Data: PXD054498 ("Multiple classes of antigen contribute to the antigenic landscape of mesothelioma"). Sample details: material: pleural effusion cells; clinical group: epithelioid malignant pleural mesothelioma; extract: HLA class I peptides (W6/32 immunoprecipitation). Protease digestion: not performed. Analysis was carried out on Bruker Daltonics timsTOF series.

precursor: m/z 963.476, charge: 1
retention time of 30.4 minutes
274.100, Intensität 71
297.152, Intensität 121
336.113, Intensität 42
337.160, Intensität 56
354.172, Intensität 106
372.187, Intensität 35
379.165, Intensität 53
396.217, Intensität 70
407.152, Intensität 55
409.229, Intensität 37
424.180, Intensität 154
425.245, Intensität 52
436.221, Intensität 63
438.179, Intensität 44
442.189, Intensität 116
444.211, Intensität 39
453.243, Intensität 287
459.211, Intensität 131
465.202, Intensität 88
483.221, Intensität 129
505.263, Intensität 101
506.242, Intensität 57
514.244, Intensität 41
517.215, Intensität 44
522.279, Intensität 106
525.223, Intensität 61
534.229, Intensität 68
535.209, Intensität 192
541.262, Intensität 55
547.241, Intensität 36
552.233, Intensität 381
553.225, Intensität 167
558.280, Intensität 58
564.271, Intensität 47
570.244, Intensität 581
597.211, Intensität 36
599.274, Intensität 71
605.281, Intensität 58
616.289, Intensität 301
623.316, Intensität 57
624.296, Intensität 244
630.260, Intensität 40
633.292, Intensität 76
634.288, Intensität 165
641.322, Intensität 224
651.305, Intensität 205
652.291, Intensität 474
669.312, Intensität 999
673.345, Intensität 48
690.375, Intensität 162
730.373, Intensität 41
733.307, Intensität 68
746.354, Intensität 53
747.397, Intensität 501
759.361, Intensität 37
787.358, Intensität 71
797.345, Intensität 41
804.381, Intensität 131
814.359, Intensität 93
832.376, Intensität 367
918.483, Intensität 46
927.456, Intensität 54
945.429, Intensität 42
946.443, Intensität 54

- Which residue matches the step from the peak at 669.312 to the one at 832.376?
  Observed 163.064, residue mass 163.063, matched to tyrosine (Y).

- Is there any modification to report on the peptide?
  No modification to report.

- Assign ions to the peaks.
  274.100: b3, 297.152: internal PAQ, 354.172: internal GPAQ, 396.217: internal PAQV, 424.180: b5-H2O, 442.189: b5, 505.263: y4-NH3, 522.279: y4, 552.233: b6-H2O, 553.225: b6-NH3, 570.244: b6, 641.322: a7, 651.305: b7-H2O, 652.291: b7-NH3, 669.312: b7, 673.345: y6-NH3, 690.375: y6, 730.373: y7-NH3, 747.397: y7, 804.381: a8, 814.359: b8-H2O, 832.376: b8, 946.443: prec-NH3

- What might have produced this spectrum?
  SEGPAQVYL
Assignment confidence: very strong, 99%